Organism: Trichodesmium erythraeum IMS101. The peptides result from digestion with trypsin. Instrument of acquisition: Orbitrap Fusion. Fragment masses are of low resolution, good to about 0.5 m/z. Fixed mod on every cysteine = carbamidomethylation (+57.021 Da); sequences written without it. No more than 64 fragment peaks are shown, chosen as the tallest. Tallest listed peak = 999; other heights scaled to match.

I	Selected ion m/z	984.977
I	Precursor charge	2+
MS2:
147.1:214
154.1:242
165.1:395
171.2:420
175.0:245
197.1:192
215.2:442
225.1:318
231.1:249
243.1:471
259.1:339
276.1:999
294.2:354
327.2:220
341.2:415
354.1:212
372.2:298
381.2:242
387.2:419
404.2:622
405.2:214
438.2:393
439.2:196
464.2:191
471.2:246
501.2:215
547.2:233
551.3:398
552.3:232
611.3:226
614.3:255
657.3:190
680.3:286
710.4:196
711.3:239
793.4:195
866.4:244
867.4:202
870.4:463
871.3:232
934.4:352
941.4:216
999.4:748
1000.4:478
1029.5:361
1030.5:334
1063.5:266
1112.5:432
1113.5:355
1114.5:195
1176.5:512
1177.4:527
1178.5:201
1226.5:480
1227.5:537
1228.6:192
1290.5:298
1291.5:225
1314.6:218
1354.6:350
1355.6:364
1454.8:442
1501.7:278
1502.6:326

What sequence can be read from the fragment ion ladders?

The neutral mass of the precursor (m/z 984.977, 2+) is 1967.939 Da.

Here is the y series, read from the C-terminus and starting from water plus a proton (19.018):
y1 147.1: +128.1 = K/Q
y2 294.2: +147.1 = F
y3 381.2: +87.0 = S
y4 438.2: +57.0 = G
y5 551.3: +113.1 = L/I
y6 680.3: +129.0 = E
y7 866.4: +186.1 = W
y8 1029.5: +163.1 = Y
y9 1176.5: +147.0 = F
Last y -> MH+ (whole peptide): 792.4 = an unread stretch

b series | from N-terminus | start H+ (1.007):
b2 243.1: +242.1 = a gap (could be E + L/I, or K/Q + N, in either order)
b3 372.2: +129.1 = E
b4 471.2: +99.0 = V
b 793.4: +322.2 = an unread stretch

Result: [242.1]EV[322.2]FYWELGSF(K/Q), incomplete where a mass is shown. L stands for leucine or isoleucine, which have the same mass.

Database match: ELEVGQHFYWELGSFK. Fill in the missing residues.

242.1 Da is EL, whose residues add up to 242.127.
322.2 Da is GQH, whose residues add up to 322.139.
Peptide mass: 1967.942 Da (calculated).

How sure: secure
Peak identities: 147.1 is y1, 294.2 is y2, 381.2 is y3, 438.2 is y4, 551.3 is y5, 680.3 is y6, 866.4 is y7, 1029.5 is y8, 1176.5 is y9, 657.3 is y10++, 243.1 is b2, 372.2 is b3, 471.2 is b4, 793.4 is b7, 276.1 is y2-H2O, 225.1 is b2-H2O, 354.1 is b3-H2O, 215.2 is a2